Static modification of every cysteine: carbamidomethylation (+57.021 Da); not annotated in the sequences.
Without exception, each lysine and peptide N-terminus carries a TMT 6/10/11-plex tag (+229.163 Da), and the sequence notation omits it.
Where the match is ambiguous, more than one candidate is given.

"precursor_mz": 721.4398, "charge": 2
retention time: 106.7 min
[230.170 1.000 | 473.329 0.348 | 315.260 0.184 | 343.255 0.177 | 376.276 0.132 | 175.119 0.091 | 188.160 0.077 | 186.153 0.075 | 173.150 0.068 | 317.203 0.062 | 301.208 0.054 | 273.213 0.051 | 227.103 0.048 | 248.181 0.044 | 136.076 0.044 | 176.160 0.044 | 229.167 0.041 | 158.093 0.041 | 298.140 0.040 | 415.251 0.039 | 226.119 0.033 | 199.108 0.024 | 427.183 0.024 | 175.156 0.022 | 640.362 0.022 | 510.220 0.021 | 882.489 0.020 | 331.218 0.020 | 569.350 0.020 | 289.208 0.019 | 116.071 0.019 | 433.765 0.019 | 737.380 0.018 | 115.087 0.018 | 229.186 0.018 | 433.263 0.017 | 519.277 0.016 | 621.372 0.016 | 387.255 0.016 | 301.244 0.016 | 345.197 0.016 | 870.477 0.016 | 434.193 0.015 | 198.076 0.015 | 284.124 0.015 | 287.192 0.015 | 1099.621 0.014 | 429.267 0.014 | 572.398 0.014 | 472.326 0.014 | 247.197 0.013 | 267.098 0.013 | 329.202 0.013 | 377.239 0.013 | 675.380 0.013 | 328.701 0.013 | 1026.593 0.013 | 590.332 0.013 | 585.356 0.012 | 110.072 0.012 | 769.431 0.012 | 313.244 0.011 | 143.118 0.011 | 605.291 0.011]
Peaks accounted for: y1 +K 376.28, y2 +P 473.33, y3 +V 572.40, y8 1099.62, b1 +L 343.26, b3 +PE 569.35, b5 +AE 769.43, b6 +T 870.48, a1 315.26, internal PEA 298.14, internal PEAE 427.18, cleaved tag 230.17
Candidate peptides:
1. LPEAETVPK [very strong]
Cleavages seen: 6 of 8
Measured neutral mass: 1440.865 Da

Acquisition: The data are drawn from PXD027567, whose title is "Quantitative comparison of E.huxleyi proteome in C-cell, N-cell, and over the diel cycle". Organism(s): Emiliania huxleyi. Quantitative TMT proteomics of whole-cell Emiliania huxleyi proteome over a 24 hour light/dark cycle, and comparing calcifying C-cells with non-calcifying N-cells. The design samples time points across the diel cycle. Digest: trypsin. Precursors were fragmented using HCD; instrument: Q Exactive HF.